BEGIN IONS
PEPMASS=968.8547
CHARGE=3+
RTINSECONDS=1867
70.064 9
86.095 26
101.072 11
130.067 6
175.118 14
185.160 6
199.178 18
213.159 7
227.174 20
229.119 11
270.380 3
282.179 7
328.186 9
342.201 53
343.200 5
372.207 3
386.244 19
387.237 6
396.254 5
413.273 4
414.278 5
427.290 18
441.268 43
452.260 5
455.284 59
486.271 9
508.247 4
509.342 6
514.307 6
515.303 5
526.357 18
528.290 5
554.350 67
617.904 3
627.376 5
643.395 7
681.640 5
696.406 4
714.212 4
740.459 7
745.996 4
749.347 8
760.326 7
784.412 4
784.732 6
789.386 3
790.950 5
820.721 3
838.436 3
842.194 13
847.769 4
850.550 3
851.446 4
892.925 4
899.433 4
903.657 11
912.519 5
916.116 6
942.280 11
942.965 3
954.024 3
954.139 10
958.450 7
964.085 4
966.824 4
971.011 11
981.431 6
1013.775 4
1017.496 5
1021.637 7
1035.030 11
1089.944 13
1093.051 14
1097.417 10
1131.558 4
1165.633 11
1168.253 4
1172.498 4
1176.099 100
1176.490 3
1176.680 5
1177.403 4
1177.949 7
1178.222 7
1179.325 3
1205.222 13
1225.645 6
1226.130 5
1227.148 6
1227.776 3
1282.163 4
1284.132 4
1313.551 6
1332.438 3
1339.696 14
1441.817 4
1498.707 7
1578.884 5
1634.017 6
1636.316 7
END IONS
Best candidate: IIDLVPWEDGSTHVYASPAILLPIER
Confidence: very likely, 90%
Formula: C135H210N32O39
Theoretical neutral mass: 2903.5433 Da
Share of listed intensity explained: 55%
Protein match: Sperm microtubule inner protein 8 (SPMIP8, A0A3Q2LQI1)
Position in protein: 4-29
Measured neutral mass: 2903.542 Da
Order not fixed by the main ion series: P6-D9, G10-T12, V14-S17, P18-I20, P23-E25
Ions assigned:
1176.099  y21++
554.350  b5
455.284  b4
342.201  b3
441.268  int(IDLV)
86.095  imm L/I
227.174  b2
427.290  a4
526.357  a5
199.178  a2
175.118  y1
1339.696  y24++
229.119  int(ID)
328.186  int(DLV)
70.064  imm P
213.159  int(LV)
740.459  y6
1021.637  y9
282.179  int(PAI)
1225.645  y22++
514.307  y4
912.519  y17++
627.376  y5
1578.884  y14
1017.496  b19-H2O++
1441.817  y13
1282.163  y23++

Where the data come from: The sample analysed here came from Equus caballus. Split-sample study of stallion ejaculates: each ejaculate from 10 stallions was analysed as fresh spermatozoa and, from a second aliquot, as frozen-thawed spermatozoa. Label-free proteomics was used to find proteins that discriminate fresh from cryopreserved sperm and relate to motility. Experimental condition: material: spermatozoa; method: reversed-phase UHPLC, positive ESI, Q-TOF, auto MS/MS, label-free. Protein cleavage by trypsin. The peptide ions were fragmented by CID.